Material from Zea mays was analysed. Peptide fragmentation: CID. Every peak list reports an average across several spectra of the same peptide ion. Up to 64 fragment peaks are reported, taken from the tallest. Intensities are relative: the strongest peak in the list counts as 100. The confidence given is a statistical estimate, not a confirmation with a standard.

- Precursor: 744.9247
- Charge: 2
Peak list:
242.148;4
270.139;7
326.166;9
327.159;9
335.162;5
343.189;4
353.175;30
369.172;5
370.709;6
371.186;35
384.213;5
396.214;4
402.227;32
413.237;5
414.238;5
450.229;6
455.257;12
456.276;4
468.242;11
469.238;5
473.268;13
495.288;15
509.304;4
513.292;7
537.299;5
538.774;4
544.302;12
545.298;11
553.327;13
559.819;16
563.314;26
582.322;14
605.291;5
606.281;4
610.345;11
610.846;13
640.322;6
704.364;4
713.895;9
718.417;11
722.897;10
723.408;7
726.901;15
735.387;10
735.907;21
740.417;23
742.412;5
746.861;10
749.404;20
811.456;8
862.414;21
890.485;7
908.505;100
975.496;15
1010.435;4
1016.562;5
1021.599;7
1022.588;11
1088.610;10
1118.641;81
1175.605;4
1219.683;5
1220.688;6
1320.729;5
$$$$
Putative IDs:
* PATTPLPAPVAAPASK [confident, 99%]
Formula: C68H113N17O20 | Calculated mass: 1487.8348 Da | Bond coverage: 10 of 15
Peak labels:
y4: 402.227
y5 +A: 473.268
y6 +A: 544.302
y8 +PV: 740.417
y8^2: 370.709
y9 +A: 811.456
y10 +P: 908.505
y11 +L: 1021.599
y12 +P: 1118.641
y12^2: 559.819
y13 +T: 1219.683
y13^2: 610.345
y14 +T: 1320.729
b3 +PAT: 270.139
b4 +T: 371.186
b5 +P: 468.242
b8 +LPA: 749.404
b11 +PVA: 1016.562
y4-H2O: 384.213
y5-H2O: 455.257
y10-H2O: 890.485
b4-H2O: 353.175
b5-H2O: 450.229
b6-H2O: 563.314
a3: 242.148
a4: 343.189
p-H2O^2: 735.907
internal APAS: 327.159
internal TTPL: 413.237
b5 iso1: 469.238
y13^2 iso1: 610.846
y13 iso1: 1220.688